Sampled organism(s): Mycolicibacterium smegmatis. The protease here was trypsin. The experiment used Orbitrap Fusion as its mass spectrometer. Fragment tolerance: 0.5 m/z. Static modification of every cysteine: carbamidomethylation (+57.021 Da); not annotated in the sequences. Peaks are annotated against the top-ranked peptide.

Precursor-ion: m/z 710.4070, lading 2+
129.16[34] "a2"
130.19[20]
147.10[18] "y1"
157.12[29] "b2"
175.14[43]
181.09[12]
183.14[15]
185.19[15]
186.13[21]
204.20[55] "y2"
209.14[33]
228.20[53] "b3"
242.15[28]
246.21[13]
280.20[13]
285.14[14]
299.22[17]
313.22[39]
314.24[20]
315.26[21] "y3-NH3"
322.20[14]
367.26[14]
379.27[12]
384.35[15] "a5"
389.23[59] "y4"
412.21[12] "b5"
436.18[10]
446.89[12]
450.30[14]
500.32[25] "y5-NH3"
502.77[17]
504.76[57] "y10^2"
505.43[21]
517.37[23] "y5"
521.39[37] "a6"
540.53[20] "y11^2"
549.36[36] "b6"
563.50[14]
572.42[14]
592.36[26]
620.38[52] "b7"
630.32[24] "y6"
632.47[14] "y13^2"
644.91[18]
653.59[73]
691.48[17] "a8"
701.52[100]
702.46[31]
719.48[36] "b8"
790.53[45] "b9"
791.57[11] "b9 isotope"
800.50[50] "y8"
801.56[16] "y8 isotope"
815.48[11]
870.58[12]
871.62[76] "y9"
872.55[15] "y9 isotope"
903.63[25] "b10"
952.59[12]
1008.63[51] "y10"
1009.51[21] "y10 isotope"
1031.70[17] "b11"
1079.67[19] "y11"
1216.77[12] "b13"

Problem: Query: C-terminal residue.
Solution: Lysine (K).

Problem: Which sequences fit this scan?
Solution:
- VGALAHAVALQGQGK [secure, 99%]